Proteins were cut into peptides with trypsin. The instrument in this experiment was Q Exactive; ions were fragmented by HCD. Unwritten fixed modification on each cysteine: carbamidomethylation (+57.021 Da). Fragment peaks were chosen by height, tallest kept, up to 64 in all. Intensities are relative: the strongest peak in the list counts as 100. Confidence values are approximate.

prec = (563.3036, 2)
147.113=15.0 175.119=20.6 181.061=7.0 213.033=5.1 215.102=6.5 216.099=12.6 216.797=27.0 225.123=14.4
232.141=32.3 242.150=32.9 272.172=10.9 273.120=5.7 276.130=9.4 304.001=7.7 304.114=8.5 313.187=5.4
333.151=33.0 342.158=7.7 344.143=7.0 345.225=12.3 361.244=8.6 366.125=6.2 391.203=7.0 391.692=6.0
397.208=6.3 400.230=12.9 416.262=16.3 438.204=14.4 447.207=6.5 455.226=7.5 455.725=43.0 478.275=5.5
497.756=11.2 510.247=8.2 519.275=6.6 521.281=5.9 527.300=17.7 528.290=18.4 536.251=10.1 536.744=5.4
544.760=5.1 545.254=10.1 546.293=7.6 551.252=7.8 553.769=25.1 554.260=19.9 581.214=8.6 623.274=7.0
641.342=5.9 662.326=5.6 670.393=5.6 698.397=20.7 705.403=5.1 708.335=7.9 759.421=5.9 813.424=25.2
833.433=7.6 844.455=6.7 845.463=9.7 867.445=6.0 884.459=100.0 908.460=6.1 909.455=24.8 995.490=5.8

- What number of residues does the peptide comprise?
  Peptide length = 11 residues.

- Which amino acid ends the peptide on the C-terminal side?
  It is arginine (R).

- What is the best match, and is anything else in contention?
  LQADGLQGAPR
Match probability: 99%

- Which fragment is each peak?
  y9 (884.459), b2 (242.150), y8 (813.424), y7 (698.397), y1 (175.119), y5 (528.290), b2-NH3 (225.123), y4 (400.230), y10-H2O²⁺ (497.756), y2 (272.172), y10-NH3 (995.490), b3 (313.187)